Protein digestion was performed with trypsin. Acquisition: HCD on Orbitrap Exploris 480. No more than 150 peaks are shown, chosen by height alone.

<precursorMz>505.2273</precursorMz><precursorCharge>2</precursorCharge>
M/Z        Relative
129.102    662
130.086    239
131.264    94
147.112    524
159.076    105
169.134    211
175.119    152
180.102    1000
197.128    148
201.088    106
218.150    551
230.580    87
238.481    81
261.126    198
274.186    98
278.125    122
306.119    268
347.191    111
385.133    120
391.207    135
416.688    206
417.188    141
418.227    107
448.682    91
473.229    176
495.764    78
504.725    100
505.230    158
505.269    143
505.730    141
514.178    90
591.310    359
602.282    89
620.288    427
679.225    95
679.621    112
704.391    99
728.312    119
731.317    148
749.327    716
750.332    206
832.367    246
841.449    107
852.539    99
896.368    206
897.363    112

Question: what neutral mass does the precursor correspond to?
With 1.00728 as the proton mass, (m/z − 1.00728) × 2 = 1008.440 Da.

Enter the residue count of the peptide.
Number of residues: 9.

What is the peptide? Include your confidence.
LM(ox)EDSAEAK (confidence 99%)

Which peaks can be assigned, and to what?
y7: 749.327
y1-H2O: 129.102
y2: 218.150
y1: 147.112
y6: 620.288
y8-CH4SO: 832.367
y1-NH3: 130.086
y8: 896.368
y7 isotope: 750.332
y8-CH4SO++: 416.688
b2: 261.126
prec-CH4SO++: 473.229
prec++: 505.230
b2-CH4SO: 197.128
y7-H2O: 731.317
y8-CH4SO++ isotope: 417.188
prec++ isotope: 505.730
b7-CH4SO: 728.312
y8 isotope: 897.363
y3: 347.191
y4: 418.227
y8++: 448.682
y6-H2O: 602.282

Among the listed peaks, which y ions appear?
y1, y2, y3, y4, y6, y7 and y8.

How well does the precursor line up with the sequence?
Calc. m/z 505.2290, error -3.3 ppm.

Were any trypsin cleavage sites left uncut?
No, none.